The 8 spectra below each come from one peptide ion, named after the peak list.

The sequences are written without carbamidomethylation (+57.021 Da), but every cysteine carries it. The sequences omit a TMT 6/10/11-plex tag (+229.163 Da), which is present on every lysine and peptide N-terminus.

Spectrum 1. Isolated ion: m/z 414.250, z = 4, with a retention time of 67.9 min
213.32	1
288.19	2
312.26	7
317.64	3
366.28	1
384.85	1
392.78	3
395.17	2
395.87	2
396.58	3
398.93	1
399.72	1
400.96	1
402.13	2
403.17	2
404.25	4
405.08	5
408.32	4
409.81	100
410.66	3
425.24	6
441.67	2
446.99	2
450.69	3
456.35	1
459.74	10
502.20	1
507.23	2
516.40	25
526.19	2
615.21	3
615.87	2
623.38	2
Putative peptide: RFQGLSLPTHLR (90%)
Formula: C72[13C]4H125N22[15N]O18
Calculated mass: 1652.9677 Da
Protein's organism: Mus musculus
Residues whose order the peaks leave open: R1-L7, L11-R12
Annotated peaks:
288.19: y2
312.26: y5^2
408.32: y3-17
409.81: parent-18^4
425.24: y3
459.74: b6^2 or y8-18^2
516.40: b7^2
526.19: y4
623.38: y5

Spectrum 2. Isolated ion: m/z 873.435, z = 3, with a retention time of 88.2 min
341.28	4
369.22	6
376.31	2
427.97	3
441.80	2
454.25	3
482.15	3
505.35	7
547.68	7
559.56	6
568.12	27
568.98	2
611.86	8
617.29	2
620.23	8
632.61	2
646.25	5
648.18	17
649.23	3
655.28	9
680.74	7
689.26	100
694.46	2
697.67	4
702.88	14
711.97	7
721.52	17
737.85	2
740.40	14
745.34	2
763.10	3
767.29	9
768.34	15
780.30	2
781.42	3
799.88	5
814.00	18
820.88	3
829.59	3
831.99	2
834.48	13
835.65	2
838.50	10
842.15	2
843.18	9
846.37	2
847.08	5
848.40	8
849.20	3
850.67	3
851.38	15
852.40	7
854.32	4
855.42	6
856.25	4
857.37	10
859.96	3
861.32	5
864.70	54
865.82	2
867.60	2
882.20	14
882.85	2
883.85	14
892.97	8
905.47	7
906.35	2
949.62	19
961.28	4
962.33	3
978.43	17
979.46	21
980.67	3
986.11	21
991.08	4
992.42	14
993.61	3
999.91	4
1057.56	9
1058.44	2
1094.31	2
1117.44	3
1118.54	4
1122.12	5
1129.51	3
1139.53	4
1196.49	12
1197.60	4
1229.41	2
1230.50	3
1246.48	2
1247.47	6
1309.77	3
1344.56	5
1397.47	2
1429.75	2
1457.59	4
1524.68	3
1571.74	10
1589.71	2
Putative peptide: ECEPHPDQSLGFSALTDEK (99%)
Formula: C107[13C]8H178N26[15N]2O39S
Calculated mass: 2617.2736 Da
Protein's organism: Mus musculus
Residues whose order the peaks leave open: E1-E3, Q8-S9
Annotated peaks:
376.31: y1
505.35: y2
648.18: b3
649.23: b3+i
655.28: y10^2 or b9^2
702.88: b10-18^2
711.97: b10^2
721.52: y4
740.40: b11^2
745.34: b4
814.00: b12^2
834.48: y5
835.65: y5+i
848.40: b13-18^2
857.37: b13^2
882.20: b5
883.85: b14-18^2
892.97: b14^2
905.47: y6
906.35: y6+i
949.62: b15^2
979.46: b6
986.11: y16^2
992.42: y7
993.61: y7+i
999.91: b16^2
1057.56: b17^2
1094.31: b7
1139.53: y8
1196.49: y9
1197.60: y9+i
1309.77: y10
1524.68: y12

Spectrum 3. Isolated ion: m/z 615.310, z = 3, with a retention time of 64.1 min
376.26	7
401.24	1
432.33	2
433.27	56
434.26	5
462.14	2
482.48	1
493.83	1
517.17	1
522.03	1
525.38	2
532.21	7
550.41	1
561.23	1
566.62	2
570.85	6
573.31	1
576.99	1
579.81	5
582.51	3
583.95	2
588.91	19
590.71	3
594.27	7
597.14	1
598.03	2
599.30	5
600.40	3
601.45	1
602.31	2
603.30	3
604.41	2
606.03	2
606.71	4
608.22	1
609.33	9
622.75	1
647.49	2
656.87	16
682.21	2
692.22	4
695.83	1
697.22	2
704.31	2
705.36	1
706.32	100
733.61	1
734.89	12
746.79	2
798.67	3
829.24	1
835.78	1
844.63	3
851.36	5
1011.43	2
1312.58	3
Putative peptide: TYEEVCEGDVGK (99%)
Formula: C73[13C]8H128N16[15N]2O28S
Calculated mass: 1842.9075 Da
Residues whose order the peaks leave open: T1-V5
Annotated peaks:
376.26: y1
433.27: y2
434.26: y2+i
532.21: y3
570.85: b7^2
599.30: b8^2
609.33: parent-18^3
647.49: y4
656.87: b9^2
706.32: b10^2
734.89: b11^2
851.36: b5
1011.43: b6
1312.58: b9

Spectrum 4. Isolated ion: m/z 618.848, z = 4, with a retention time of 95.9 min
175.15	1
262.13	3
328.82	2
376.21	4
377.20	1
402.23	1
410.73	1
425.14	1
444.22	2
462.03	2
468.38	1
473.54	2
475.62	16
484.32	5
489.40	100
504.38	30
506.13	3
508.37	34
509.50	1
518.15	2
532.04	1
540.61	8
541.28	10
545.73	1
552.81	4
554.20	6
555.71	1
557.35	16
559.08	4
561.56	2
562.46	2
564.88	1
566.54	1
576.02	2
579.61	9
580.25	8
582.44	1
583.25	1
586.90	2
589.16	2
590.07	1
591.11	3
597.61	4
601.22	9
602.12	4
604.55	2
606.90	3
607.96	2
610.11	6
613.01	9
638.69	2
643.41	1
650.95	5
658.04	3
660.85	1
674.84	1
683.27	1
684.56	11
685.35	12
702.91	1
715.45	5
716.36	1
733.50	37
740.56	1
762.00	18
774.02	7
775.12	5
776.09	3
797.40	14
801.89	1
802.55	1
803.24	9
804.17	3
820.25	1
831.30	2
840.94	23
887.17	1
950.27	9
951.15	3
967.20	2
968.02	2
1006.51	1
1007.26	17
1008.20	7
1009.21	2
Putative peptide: DDVPFFGPPLPDPAVFRK (99%)
Formula: C113[13C]8H180N24[15N]2O29
Calculated mass: 2471.3619 Da
Protein's organism: Mus musculus
Residues whose order the peaks leave open: D1-V3, P4-F5, P11-R17
Annotated peaks:
376.21: y1
377.20: y1+i
475.62: b6^2
489.40: y11^3
504.38: b7^2
508.37: y12^3
557.35: y13^3
559.08: b3
579.61: y8^2
601.22: b9^2
685.35: y10^2
733.50: y11^2
762.00: y12^2
803.24: b5
804.17: b5+i
950.27: b6
951.15: b6+i
1007.26: b7 or y16^2

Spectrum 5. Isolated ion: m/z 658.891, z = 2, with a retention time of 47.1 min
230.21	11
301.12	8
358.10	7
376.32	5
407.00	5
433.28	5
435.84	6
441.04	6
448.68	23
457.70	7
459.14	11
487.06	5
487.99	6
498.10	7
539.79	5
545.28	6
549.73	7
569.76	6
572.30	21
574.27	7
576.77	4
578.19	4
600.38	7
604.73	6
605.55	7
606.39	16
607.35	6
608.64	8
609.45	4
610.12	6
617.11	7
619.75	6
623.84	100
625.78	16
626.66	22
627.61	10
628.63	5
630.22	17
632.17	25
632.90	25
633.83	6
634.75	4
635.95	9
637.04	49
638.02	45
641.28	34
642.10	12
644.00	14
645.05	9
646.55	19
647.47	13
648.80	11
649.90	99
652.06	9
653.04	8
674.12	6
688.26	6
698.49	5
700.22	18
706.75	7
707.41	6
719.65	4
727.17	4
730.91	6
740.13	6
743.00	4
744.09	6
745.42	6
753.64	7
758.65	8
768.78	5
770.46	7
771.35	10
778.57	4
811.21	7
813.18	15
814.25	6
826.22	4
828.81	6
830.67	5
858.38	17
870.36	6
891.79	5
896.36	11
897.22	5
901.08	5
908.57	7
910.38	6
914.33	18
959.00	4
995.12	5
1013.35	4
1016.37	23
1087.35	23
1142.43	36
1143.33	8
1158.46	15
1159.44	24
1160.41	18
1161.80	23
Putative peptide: AGTLQLTVER (99%)
Formula: C54[13C]4H102N15[15N]O18
Calculated mass: 1315.7663 Da
Protein's organism: Mus musculus
Residues whose order the peaks leave open: none
Annotated peaks:
301.12: b1
358.10: b2
441.04: b3-18
459.14: b3
487.06: y4-17
572.30: b4
617.11: y5
649.90: parent-18^2
700.22: b5
727.17: y6-18
813.18: b6
814.25: b6+i
858.38: y7
896.36: b7-18
914.33: b7
1013.35: b8
1016.37: y9
1142.43: b9
1143.33: b9+i

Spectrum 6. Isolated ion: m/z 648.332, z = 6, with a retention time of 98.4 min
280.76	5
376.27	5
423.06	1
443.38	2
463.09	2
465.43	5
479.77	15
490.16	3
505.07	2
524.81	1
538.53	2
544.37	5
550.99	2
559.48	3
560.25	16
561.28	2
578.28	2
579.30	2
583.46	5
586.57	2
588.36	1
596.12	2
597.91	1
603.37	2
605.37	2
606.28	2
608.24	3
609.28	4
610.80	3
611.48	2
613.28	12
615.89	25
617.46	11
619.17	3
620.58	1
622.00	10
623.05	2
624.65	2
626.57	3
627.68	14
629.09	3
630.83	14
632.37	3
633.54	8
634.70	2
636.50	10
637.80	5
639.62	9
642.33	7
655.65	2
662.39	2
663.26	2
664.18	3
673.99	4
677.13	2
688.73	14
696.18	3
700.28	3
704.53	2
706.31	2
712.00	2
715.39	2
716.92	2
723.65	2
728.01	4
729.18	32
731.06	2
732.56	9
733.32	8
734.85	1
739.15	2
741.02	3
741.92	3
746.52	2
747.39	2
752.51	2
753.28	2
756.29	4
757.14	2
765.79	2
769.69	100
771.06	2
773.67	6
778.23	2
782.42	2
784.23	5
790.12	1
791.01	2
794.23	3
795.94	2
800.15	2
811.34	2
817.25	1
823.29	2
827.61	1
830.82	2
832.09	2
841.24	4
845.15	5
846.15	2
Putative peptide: EMPGSNIESSPEVEERPAVLSALDQSQSQPSK (90%)
Formula: C158[13C]8H272N42[15N]2O60S
Calculated mass: 3883.9515 Da
Protein's organism: Mus musculus
Residues whose order the peaks leave open: E1-M2, P3-I7, E8-L23, D24-Q29, P30-S31
Annotated peaks:
376.27: y1
479.77: b7^2
490.16: b2
560.25: y3
561.28: y3+i
617.46: y9^2

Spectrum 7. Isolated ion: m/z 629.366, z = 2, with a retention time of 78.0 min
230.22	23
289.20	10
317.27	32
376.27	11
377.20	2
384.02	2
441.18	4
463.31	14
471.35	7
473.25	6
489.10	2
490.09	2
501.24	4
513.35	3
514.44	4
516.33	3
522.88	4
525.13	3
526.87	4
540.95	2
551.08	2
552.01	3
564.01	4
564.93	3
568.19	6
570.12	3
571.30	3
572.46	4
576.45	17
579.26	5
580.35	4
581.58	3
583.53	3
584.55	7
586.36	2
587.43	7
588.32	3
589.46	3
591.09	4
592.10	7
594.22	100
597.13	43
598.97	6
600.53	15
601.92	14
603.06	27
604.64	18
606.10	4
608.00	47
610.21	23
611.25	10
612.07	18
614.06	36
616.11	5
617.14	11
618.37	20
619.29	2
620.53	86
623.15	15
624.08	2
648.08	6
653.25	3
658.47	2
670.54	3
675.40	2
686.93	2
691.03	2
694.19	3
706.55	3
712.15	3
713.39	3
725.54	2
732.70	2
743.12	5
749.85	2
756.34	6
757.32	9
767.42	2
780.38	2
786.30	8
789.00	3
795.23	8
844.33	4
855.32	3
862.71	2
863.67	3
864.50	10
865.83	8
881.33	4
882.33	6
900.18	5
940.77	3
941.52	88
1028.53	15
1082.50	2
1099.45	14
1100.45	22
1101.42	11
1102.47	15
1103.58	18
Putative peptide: SPSFFSK (95%)
Formula: C54[13C]8H94N10[15N]2O15
Calculated mass: 1256.7171 Da
Residues whose order the peaks leave open: P2-S3
Annotated peaks:
289.20: a1
317.27: b1
376.27: y1
377.20: y1+i
463.31: y2
473.25: a3
501.24: b3
620.53: parent-18^2
757.32: y4
864.50: b6-18
941.52: y6

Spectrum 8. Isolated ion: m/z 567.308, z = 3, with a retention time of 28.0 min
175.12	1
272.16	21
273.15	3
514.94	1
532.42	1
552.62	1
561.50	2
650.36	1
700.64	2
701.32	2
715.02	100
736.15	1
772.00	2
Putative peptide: SQQYPAARPAEPR (90%)
Formula: C71[13C]4H119N22[15N]O22
Calculated mass: 1698.9005 Da
Protein's organism: Mus musculus
Residues whose order the peaks leave open: S1-E11
Annotated peaks:
175.12: y1
272.16: y2
715.02: b11^2

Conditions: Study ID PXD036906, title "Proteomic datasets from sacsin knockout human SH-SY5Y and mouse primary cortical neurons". The sample under study is from Mus musculus. Protein digestion was performed with trypsin. Fragmentation was carried out by CID. The fragment scans are low resolution (about ±0.5 m/z).